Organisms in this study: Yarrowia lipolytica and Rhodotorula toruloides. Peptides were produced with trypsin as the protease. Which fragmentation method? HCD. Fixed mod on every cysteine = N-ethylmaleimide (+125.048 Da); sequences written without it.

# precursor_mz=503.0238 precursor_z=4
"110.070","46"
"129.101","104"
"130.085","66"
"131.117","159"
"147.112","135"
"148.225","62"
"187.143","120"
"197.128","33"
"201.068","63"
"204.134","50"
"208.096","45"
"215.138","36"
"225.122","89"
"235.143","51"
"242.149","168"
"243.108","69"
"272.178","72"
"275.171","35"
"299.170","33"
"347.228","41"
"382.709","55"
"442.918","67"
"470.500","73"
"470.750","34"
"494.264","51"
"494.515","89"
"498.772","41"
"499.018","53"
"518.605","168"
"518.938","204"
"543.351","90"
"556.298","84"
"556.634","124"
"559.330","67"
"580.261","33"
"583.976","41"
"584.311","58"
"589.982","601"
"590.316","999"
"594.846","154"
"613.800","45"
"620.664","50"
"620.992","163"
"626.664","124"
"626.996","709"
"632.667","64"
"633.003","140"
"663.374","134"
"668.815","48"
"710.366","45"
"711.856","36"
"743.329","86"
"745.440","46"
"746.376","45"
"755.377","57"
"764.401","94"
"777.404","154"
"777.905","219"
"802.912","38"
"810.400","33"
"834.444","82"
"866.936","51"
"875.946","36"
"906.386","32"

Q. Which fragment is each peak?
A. y1 +K at 147.112; y3 +SL at 347.228; y5 +PV at 543.351; y5 2+ at 272.178; y10 2+ at 559.330; y11 2+ +A at 594.846; y12 2+ +H at 663.374; y13 2+ +C at 777.404; y13 3+ at 518.605; y14 3+ +L at 556.298; y15 3+ +T at 589.982; y16 3+ +Q at 632.667; b2 +LQ at 242.149; y1-H2O at 129.101; y1-NH3 at 130.085; y4-NH3 2+ at 215.138; y15-NH3 2+ at 875.946; b2-NH3 at 225.122; b15-NH3 2+ at 866.936; parent-NH3 4+ at 498.772; imm. H at 110.070; parent-NH3 4+ iso1 at 499.018; y13 3+ iso1 at 518.938; y14 3+ iso1 at 556.634; y15 3+ iso1 at 590.316; y16 3+ iso1 at 633.003; y13 2+ iso1 at 777.905

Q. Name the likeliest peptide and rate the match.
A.
#1 LQTLCHASRPPHPVSLK (confidence 99%)

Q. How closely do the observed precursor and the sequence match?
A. The calculated m/z is 503.0242, so the error is -0.8 ppm.

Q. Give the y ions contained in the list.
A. y1, y3, y5, y10, y11, y12, y13, y14, y15 and y16.

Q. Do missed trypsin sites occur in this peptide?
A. Zero.